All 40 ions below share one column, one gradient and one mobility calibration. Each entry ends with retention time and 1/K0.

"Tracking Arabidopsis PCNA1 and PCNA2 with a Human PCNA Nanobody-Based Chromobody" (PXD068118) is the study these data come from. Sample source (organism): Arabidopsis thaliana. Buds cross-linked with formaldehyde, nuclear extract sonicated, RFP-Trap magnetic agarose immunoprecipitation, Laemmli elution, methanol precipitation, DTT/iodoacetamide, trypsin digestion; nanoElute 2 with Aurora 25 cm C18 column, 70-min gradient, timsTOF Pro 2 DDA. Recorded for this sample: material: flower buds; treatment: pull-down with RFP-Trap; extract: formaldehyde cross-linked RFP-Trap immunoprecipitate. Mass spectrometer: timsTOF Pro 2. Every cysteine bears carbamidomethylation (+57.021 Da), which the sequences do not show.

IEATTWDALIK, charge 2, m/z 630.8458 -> 1/K0 0.922, RT 58.8 min
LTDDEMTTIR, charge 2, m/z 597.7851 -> 1/K0 0.888, RT 24.4 min
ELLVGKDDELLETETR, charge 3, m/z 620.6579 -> 1/K0 0.858, RT 46.4 min
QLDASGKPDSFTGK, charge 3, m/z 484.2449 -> 1/K0 0.802, RT 16.1 min
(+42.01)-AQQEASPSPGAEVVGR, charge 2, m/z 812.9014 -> 1/K0 1.075, RT 24.1 min
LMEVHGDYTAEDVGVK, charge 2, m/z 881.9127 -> 1/K0 1.084, RT 30.9 min
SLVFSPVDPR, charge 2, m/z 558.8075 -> 1/K0 0.915, RT 46.5 min
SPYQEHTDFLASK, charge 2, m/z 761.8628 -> 1/K0 1.032, RT 24.8 min
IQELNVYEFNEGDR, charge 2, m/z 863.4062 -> 1/K0 1.063, RT 47.5 min
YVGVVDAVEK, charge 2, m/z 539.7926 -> 1/K0 0.870, RT 28.4 min
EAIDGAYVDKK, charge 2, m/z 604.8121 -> 1/K0 0.931, RT 15.8 min
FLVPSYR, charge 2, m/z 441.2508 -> 1/K0 0.789, RT 38.4 min
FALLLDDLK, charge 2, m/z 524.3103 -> 1/K0 0.880, RT 69.7 min
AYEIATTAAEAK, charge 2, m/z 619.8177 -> 1/K0 0.956, RT 21.8 min
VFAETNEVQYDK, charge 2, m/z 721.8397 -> 1/K0 1.002, RT 22.8 min
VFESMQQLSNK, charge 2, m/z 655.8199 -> 1/K0 0.929, RT 29.3 min
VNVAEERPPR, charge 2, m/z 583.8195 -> 1/K0 0.899, RT 13.3 min
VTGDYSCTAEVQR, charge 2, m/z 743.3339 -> 1/K0 0.981, RT 14.7 min
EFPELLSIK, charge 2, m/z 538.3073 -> 1/K0 0.873, RT 65.0 min
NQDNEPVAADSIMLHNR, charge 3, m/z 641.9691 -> 1/K0 0.946, RT 32.6 min
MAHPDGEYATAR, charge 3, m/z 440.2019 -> 1/K0 0.790, RT 12.9 min
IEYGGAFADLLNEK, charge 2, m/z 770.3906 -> 1/K0 1.058, RT 66.5 min
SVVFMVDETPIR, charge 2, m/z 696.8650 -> 1/K0 0.969, RT 59.1 min
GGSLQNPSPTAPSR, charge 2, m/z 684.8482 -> 1/K0 0.946, RT 14.6 min
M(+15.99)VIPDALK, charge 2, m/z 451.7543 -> 1/K0 0.801, RT 31.1 min
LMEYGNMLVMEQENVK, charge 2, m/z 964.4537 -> 1/K0 1.160, RT 58.1 min
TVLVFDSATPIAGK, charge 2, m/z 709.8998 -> 1/K0 0.970, RT 54.7 min
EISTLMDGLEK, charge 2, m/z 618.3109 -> 1/K0 0.918, RT 48.3 min
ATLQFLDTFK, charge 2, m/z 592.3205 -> 1/K0 0.905, RT 64.6 min
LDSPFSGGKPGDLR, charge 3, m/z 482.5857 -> 1/K0 0.804, RT 32.6 min
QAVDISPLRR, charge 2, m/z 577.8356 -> 1/K0 0.911, RT 24.6 min
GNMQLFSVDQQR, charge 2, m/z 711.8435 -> 1/K0 0.999, RT 41.9 min
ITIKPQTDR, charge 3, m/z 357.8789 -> 1/K0 0.769, RT 15.2 min
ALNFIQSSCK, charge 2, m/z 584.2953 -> 1/K0 0.887, RT 31.0 min
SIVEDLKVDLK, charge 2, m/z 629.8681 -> 1/K0 0.961, RT 49.9 min
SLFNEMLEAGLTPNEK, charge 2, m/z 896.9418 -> 1/K0 1.100, RT 71.2 min
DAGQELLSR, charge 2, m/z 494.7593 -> 1/K0 0.815, RT 22.3 min
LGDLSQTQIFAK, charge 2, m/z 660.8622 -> 1/K0 0.952, RT 45.5 min
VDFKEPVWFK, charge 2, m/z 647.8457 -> 1/K0 0.946, RT 53.4 min
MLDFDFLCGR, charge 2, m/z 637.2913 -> 1/K0 0.930, RT 71.4 min